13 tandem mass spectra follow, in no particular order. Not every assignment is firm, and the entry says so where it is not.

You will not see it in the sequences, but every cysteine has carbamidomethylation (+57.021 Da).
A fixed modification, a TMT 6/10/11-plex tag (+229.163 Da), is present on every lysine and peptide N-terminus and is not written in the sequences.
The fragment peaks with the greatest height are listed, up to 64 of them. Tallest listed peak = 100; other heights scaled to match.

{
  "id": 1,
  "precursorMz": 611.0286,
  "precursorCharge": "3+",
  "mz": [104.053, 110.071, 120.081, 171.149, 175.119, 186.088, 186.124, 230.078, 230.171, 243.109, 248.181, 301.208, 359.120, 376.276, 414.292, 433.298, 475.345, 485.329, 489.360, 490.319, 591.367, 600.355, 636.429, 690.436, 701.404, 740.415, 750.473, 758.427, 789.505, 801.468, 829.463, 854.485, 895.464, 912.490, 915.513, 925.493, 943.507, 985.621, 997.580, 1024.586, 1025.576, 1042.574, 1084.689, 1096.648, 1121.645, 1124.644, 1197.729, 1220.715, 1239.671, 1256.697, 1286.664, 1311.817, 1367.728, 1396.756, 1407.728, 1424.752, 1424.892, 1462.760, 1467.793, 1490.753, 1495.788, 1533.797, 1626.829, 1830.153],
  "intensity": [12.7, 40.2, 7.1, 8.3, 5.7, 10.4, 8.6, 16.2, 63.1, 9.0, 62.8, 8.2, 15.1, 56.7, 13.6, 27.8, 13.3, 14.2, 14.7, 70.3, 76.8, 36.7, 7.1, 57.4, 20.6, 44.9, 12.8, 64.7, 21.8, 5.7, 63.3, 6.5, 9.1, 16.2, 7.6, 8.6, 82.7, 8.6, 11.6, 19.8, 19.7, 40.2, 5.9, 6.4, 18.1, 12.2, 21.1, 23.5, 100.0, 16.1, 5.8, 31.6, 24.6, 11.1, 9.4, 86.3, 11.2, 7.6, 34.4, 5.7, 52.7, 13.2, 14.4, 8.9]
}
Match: AIADTGANVVVTGGK
Confidence in the match: 99%
Calculated monoisotopic mass: 1830.0617 Da
Precursor mass error: +1.3 ppm
Species: Homo sapiens
Peaks accounted for:
376.276	y1
433.298	y2
490.319	y3
591.367	y4
690.436	y5
789.505	y6
301.208	b1
414.292	b2
485.329	b3
600.355	b4
701.404	b5
758.427	b6
829.463	b7
943.507	b8
1042.574	b9
740.415	b6-H2O
925.493	b8-H2O
801.468	a7
915.513	a8
186.088	int. AN
243.109	int. GAN
230.171	tag ion

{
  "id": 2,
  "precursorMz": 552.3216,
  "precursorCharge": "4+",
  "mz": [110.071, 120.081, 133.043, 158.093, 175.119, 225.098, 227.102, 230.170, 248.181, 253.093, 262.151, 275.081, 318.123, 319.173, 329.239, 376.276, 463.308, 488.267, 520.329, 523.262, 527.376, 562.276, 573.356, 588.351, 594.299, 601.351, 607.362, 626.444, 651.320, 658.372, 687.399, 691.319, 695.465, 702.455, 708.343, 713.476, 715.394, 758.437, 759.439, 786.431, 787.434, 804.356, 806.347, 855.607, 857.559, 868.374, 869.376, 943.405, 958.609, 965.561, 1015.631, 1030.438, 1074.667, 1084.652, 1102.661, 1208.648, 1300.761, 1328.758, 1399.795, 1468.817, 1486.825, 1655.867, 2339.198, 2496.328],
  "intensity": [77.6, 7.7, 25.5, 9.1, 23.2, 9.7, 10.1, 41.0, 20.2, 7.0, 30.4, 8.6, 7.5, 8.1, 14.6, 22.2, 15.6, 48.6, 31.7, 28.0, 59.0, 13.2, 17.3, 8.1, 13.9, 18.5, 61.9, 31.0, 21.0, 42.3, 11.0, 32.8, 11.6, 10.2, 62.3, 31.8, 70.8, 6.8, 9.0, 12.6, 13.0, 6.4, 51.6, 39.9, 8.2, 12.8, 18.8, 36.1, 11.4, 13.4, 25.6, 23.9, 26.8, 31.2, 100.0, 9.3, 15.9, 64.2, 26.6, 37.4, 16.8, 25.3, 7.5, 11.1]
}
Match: GKGGVTGSPEASISGSK
Confidence in the match: 99%
Calculated monoisotopic mass: 2205.2573 Da
Precursor mass error: -0.0 ppm
Species: Homo sapiens
Peaks accounted for:
376.276	y1
463.308	y2
520.329	y3
607.362	y4
857.559	b5
958.609	b6
1015.631	b7
1102.661	b8
1328.758	b10
1399.795	b11
1486.825	b12
626.444	b2-H2O
1084.652	b8-H2O
1468.817	b12-H2O
1074.667	a8
1300.761	a10
230.170	tag ion

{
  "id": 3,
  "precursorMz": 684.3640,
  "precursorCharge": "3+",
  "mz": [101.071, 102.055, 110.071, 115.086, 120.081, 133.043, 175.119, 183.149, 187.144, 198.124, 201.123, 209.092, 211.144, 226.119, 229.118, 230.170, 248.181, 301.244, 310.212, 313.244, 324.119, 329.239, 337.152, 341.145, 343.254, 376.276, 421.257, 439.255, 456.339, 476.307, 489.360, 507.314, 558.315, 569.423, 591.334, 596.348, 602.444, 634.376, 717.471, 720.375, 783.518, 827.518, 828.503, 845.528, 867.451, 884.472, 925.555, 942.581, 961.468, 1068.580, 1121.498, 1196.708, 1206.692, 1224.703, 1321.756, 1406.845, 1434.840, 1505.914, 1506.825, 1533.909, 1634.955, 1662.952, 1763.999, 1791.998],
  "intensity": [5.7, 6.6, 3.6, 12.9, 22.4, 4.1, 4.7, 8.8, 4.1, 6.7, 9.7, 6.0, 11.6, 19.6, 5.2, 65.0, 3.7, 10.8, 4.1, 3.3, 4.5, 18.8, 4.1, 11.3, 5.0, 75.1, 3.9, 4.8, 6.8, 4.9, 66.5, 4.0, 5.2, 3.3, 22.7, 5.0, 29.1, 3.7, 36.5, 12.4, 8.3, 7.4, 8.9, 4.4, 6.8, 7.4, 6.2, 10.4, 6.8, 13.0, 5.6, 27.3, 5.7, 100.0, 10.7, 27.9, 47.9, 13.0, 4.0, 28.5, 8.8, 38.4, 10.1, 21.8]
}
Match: LILDVFCGSQMHFVR
Confidence in the match: 90%
Calculated monoisotopic mass: 2050.0695 Da
Precursor mass error: +0.3 ppm
Species: Homo sapiens
Peaks accounted for:
175.119	y1
421.257	y3
558.315	y4
961.468	y8
1121.498	y9
343.254	b1
456.339	b2
569.423	b3
783.518	b5
101.071	Q immonium
110.071	H immonium
120.081	F immonium
133.043	C(cam) immonium
230.170	tag ion

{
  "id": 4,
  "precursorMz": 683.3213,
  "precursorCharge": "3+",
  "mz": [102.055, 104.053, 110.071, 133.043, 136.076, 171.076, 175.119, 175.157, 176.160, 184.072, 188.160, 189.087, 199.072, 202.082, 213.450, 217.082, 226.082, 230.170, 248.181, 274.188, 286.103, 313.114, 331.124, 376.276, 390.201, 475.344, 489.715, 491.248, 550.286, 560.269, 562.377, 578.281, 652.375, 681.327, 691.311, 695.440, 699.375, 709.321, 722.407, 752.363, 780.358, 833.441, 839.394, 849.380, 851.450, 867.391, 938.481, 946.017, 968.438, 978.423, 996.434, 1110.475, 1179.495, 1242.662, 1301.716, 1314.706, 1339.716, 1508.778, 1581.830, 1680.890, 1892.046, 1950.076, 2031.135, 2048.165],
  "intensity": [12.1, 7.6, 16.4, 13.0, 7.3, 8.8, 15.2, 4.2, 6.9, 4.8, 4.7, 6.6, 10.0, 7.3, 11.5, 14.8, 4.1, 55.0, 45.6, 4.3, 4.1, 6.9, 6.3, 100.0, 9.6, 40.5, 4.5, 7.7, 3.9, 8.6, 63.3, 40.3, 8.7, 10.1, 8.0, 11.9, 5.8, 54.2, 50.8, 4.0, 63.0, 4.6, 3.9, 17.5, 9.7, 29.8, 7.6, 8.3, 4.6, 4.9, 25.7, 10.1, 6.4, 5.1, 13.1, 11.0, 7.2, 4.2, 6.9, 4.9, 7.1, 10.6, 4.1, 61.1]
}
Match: CTSMASENSECSVK
Confidence in the match: 99%
Calculated monoisotopic mass: 2046.9426 Da
Precursor mass error: -0.3 ppm
Species: Homo sapiens
Peaks accounted for:
376.276	y1
475.344	y2
562.377	y3
722.407	y4
851.450	y5
938.481	y6
390.201	b1
491.248	b2
578.281	b3
709.321	b4
780.358	b5
867.391	b6
996.434	b7
1110.475	b8
833.441	y5-H2O
560.269	b3-H2O
691.311	b4-H2O
849.380	b6-H2O
978.423	b7-H2O
1179.495	b9-H2O
550.286	a3
681.327	a4
752.363	a5
839.394	a6
968.438	a7
171.076	int. TS-H2O
184.072	int. NS-H2O
189.087	int. TS
199.072	int. SE-H2O
202.082	int. NS
217.082	int. SE
313.114	int. SEN-H2O
331.124	int. SEN
102.055	E immonium
104.053	M immonium
133.043	C(cam) immonium
230.170	tag ion

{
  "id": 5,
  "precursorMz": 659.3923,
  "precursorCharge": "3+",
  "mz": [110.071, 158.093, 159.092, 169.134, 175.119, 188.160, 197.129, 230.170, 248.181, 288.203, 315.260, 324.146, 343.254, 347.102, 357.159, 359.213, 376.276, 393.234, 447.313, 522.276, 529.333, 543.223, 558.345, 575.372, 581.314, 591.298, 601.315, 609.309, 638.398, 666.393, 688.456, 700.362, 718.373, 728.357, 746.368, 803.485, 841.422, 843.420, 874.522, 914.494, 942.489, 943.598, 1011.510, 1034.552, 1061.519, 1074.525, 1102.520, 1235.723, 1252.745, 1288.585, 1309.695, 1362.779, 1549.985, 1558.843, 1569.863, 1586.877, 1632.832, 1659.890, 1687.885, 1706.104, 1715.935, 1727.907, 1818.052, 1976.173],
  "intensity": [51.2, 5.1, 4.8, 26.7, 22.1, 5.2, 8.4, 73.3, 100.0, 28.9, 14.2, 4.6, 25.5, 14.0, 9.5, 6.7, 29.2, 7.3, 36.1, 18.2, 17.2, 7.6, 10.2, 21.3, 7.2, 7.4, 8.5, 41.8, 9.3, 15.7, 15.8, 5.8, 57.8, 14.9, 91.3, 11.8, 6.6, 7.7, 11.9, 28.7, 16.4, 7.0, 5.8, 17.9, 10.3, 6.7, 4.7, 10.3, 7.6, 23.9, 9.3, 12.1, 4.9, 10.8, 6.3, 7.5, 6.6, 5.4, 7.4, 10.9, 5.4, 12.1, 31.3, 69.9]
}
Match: EVQTNELKAEK
Confidence in the match: 50%
Could also be: IKLEAERFENLR (confidence 10%); EVQTNELKEAK (confidence 5%)
Peaks accounted for (top candidate):
376.276	y1
359.213	b1
558.345	a3
1976.173	prec
230.170	tag ion

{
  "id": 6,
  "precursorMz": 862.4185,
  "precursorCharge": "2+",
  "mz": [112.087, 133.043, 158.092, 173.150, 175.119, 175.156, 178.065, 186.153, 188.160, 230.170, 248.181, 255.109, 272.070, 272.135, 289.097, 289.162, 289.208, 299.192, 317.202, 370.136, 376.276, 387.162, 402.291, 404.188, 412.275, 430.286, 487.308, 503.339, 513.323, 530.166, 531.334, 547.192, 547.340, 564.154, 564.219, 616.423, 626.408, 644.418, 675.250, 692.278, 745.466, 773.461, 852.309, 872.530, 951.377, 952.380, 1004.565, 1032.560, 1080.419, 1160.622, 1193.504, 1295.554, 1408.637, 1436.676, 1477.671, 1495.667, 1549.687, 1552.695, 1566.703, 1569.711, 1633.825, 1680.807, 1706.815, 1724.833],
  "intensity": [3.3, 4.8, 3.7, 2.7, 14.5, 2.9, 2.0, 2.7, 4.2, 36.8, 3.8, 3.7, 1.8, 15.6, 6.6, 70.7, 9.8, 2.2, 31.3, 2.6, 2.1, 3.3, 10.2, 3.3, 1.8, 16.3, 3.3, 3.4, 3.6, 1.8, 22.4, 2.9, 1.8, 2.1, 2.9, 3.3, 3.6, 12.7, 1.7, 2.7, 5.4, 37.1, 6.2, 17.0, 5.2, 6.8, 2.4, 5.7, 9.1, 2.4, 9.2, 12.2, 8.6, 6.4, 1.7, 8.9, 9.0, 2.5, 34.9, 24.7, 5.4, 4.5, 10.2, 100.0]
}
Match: SLTLEVCQCDNR
Confidence in the match: 99%
Calculated monoisotopic mass: 1722.8232 Da
Precursor mass error: -0.4 ppm
Species: Homo sapiens
Peaks accounted for:
175.119	y1
289.162	y2
404.188	y3
564.219	y4
692.278	y5
852.309	y6
951.377	y7
1080.419	y8
1193.504	y9
317.202	b1
430.286	b2
531.334	b3
644.418	b4
773.461	b5
872.530	b6
1032.560	b7
1160.622	b8
158.092	y1-NH3
272.135	y2-NH3
387.162	y3-NH3
547.192	y4-NH3
675.250	y5-NH3
412.275	b2-H2O
513.323	b3-H2O
626.408	b4-H2O
289.208	a1
402.291	a2
503.339	a3
616.423	a4
745.466	a5
1004.565	a7
289.097	int. CQ
564.154	int. CQCD
112.087	R-NH3 immonium
133.043	C(cam) immonium
230.170	tag ion

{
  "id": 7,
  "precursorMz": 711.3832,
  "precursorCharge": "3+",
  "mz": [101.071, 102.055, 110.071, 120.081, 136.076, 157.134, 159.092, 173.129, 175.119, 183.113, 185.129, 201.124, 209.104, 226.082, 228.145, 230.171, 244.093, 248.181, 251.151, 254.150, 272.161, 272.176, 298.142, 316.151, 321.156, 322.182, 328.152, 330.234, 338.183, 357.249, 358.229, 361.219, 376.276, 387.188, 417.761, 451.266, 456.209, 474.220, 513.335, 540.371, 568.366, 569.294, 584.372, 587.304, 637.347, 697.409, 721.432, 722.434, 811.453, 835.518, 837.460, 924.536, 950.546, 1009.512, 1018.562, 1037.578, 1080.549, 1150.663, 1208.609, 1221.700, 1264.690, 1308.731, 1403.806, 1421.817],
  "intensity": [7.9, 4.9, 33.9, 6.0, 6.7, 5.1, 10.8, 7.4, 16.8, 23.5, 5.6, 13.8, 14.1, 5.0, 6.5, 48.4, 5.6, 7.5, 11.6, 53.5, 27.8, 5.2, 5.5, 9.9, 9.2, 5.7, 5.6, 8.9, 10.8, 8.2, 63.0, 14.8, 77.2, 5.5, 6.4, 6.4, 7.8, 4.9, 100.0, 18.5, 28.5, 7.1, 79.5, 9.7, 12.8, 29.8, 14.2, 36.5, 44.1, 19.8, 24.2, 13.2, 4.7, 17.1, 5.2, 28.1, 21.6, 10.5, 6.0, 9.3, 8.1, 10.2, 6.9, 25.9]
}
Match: QPLENLQAGDSIWIYR
Confidence in the match: 99%
Calculated monoisotopic mass: 2131.1265 Da
Precursor mass error: +0.6 ppm
Species: Homo sapiens
Peaks accounted for:
175.119	y1
338.183	y2
451.266	y3
637.347	y4
837.460	y6
1009.512	y8
1080.549	y9
1208.609	y10
358.229	b1
568.366	b3
697.409	b4
811.453	b5
924.536	b6
321.156	y2-NH3
330.234	a1
540.371	a3
244.093	int. AGD
298.142	int. DSI-H2O
316.151	int. DSI
101.071	Q immonium
102.055	E immonium
136.076	Y immonium
159.092	W immonium
230.171	tag ion

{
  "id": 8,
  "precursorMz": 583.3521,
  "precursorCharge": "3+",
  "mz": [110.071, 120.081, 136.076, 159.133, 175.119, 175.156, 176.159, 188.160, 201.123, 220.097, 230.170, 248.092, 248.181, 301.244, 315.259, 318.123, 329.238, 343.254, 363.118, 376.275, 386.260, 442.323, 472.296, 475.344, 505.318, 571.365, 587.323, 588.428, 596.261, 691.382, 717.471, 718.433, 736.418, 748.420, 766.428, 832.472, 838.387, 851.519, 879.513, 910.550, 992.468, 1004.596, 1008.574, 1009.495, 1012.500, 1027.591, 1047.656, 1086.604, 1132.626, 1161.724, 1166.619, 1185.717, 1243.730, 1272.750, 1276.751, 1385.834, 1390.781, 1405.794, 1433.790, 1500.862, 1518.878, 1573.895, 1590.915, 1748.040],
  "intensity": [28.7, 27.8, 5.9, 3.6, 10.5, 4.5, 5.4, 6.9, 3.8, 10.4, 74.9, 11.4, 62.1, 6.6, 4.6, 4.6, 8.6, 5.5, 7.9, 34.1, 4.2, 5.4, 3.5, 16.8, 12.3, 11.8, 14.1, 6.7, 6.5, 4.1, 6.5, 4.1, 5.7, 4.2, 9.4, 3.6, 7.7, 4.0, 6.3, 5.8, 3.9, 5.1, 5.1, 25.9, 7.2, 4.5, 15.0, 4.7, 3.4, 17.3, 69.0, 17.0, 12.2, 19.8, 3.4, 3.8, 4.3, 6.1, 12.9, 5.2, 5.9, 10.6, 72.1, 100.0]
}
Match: LEDLKADEK
Confidence in the match: 90%
Calculated monoisotopic mass: 1747.0336 Da
Precursor mass error: +0.5 ppm
Species: Homo sapiens
Peaks accounted for:
376.275	y1
505.318	y2
691.382	y4
1161.724	y6
1276.751	y7
1405.794	y8
343.254	b1
472.296	b2
587.323	b3
1243.730	b7
315.259	a1
1748.040	prec
230.170	tag ion

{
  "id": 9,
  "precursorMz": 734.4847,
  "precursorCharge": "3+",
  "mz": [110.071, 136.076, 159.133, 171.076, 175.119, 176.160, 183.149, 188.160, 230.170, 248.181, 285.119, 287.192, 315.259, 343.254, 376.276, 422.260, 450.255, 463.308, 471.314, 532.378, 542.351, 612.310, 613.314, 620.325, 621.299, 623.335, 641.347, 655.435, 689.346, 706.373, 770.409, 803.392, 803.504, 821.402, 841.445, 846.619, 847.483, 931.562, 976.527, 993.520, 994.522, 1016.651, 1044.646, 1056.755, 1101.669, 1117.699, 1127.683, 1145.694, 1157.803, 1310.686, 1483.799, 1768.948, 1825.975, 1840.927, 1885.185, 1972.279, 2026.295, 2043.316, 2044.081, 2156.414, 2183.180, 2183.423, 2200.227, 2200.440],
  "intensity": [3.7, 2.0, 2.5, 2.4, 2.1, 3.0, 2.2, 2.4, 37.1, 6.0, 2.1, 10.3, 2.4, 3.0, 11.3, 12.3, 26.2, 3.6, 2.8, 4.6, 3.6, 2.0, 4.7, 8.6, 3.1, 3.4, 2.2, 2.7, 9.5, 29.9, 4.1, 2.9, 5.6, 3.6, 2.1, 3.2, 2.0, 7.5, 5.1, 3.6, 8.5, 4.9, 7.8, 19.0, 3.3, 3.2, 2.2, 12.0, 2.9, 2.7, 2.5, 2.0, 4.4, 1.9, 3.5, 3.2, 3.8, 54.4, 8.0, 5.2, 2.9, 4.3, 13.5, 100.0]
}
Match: SKEQLTPLIKK
Confidence in the match: 90%
Calculated monoisotopic mass: 2200.4330 Da
Precursor mass error: -0.3 ppm
Species: Homo sapiens
Peaks accounted for:
376.276	y1
846.619	y3
1056.755	y5
1157.803	y6
803.504	b3
931.562	b4
1044.646	b5
1145.694	b6
1127.683	b6-H2O
1016.651	a5
1117.699	a6
230.170	tag ion

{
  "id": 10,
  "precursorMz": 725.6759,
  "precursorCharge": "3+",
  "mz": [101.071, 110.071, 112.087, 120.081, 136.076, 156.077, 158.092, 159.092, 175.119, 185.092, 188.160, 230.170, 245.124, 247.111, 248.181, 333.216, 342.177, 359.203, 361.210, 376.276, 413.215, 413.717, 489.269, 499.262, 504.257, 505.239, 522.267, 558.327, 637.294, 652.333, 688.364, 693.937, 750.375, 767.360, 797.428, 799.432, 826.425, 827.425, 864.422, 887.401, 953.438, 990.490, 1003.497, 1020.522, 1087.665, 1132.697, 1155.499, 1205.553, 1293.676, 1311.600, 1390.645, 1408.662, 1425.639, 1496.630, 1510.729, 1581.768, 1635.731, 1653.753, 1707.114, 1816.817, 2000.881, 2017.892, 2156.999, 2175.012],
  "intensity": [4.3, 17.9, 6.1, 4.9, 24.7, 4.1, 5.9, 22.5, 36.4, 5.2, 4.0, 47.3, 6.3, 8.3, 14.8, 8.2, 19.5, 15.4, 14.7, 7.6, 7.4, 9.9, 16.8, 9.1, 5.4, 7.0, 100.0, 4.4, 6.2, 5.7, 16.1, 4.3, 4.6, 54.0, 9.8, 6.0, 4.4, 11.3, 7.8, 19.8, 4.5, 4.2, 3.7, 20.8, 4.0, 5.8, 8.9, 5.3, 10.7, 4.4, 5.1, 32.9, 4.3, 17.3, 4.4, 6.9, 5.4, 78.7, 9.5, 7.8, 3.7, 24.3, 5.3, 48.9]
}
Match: MQYDWSDRNLDYPSR
Confidence in the match: 99%
Calculated monoisotopic mass: 2174.0054 Da
Precursor mass error: +0.2 ppm
Species: Homo sapiens
Peaks accounted for:
175.119	y1
359.203	y3
522.267	y4
637.294	y5
750.375	y6
864.422	y7
1020.522	y8
1408.662	y11
361.210	b1
489.269	b2
652.333	b3
767.360	b4
953.438	b5
1155.499	b7
1311.600	b8
1425.639	b9
1653.753	b11
1816.817	b12
158.092	y1-NH3
245.124	y2-NH3
342.177	y3-NH3
504.257	y4-H2O
505.239	y4-NH3
1003.497	y8-NH3
1205.553	y10-NH3
1390.645	y11-H2O
1635.731	b11-H2O
333.216	a1
2175.012	prec
185.092	int. PS
499.262	int. DRNL
101.071	Q immonium
112.087	R-NH3 immonium
136.076	Y immonium
159.092	W immonium
230.170	tag ion

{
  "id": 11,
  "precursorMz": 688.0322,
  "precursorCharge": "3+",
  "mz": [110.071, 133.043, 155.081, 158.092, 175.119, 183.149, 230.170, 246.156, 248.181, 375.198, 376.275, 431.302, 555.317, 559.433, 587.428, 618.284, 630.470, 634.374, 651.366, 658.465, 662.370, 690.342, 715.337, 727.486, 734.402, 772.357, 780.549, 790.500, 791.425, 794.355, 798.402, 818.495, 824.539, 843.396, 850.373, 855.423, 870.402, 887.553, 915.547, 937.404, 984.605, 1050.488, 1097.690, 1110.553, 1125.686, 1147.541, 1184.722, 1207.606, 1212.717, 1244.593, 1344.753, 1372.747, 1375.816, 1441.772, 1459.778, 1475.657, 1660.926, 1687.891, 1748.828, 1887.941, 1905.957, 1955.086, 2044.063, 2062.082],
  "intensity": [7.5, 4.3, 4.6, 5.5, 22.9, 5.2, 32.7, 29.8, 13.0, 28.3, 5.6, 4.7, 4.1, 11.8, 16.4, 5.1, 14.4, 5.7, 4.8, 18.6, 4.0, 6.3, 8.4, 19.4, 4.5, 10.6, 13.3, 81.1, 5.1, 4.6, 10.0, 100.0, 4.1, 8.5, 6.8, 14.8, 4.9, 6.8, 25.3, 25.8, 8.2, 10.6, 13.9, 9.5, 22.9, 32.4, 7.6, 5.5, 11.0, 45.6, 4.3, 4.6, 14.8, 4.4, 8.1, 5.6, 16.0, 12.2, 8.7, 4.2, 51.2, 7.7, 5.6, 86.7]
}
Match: KACPPLSCSLDEAR
Confidence in the match: 99%
Calculated monoisotopic mass: 2061.0753 Da
Precursor mass error: -0.2 ppm
Species: Homo sapiens
Peaks accounted for:
175.119	y1
246.156	y2
375.198	y3
690.342	y6
850.373	y7
937.404	y8
1050.488	y9
1147.541	y10
1244.593	y11
1475.657	y13
587.428	b1
658.465	b2
818.495	b3
915.547	b4
1125.686	b6
1212.717	b7
1372.747	b8
1459.778	b9
1687.891	b11
158.092	y1-NH3
1441.772	b9-H2O
559.433	a1
630.470	a2
790.500	a3
887.553	a4
1097.690	a6
1184.722	a7
1344.753	a8
2062.082	prec
133.043	C(cam) immonium
230.170	tag ion

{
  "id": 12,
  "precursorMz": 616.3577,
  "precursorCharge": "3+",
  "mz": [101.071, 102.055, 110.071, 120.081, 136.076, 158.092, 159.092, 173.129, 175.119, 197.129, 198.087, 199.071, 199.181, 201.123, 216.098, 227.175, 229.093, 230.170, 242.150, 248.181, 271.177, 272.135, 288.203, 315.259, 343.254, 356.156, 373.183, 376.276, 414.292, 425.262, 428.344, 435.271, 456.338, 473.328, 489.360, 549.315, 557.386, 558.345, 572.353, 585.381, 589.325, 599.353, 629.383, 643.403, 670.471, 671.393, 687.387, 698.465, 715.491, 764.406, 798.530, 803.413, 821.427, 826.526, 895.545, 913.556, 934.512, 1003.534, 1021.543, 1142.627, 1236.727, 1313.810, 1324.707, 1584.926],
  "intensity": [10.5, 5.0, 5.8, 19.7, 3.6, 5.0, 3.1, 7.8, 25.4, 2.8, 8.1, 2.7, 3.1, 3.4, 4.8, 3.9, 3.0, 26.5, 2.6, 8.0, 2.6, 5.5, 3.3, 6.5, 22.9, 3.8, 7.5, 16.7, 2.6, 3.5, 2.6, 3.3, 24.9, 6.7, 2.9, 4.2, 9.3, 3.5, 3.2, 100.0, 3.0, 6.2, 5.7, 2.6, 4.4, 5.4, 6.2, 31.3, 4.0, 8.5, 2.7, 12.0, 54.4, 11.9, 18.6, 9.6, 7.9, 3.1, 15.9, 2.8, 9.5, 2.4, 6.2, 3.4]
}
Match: LLELQSIGTNNFLR
Confidence in the match: 99%
Calculated monoisotopic mass: 1846.0515 Da
Precursor mass error: -0.1 ppm
Species: Homo sapiens
Peaks accounted for:
175.119	y1
288.203	y2
435.271	y3
549.315	y4
764.406	y6
821.427	y7
934.512	y8
1021.543	y9
343.254	b1
456.338	b2
585.381	b3
698.465	b4
826.526	b5
913.556	b6
158.092	y1-NH3
271.177	y2-NH3
803.413	y7-H2O
1003.534	y9-H2O
895.545	b6-H2O
315.259	a1
428.344	a2
557.386	a3
670.471	a4
798.530	a5
173.129	int. SI-CO
198.087	int. QS-H2O
201.123	int. SI
216.098	int. QS
229.093	int. NN
242.150	int. LQ
101.071	Q immonium
102.055	E immonium
120.081	F immonium
230.170	tag ion

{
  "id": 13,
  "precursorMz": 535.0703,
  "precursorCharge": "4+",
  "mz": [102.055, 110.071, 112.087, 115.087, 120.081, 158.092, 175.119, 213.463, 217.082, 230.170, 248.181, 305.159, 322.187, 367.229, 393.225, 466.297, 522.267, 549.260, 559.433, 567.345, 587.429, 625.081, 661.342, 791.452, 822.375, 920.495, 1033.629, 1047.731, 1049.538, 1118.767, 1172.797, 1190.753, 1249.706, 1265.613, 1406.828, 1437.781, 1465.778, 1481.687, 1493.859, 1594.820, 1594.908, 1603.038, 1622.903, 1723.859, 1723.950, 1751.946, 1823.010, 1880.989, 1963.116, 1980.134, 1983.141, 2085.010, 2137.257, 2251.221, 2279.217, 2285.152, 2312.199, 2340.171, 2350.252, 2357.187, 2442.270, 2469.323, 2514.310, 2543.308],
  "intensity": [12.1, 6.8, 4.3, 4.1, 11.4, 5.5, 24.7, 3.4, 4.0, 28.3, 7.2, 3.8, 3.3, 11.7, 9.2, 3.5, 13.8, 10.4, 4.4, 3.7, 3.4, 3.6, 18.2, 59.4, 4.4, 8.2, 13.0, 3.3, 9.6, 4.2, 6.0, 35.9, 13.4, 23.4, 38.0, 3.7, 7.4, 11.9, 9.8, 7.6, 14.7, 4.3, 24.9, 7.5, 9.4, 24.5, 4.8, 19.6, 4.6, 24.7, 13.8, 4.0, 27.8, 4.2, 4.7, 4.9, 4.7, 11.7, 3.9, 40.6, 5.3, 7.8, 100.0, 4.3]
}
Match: LLKEGFENESKR
Confidence in the match: 50%
Peaks accounted for:
175.119	y1
1963.116	b11
158.092	y1-NH3
2137.257	prec
102.055	E immonium
112.087	R-NH3 immonium
120.081	F immonium
230.170	tag ion

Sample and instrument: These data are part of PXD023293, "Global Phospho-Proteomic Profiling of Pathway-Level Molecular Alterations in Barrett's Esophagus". The analysed material came from Homo sapiens. Protein cleavage by trypsin. Spectrometer: Q Exactive HF-X. These are deconvoluted peaks, so an ion of higher charge, the precursor included, can appear at its 1+ m/z.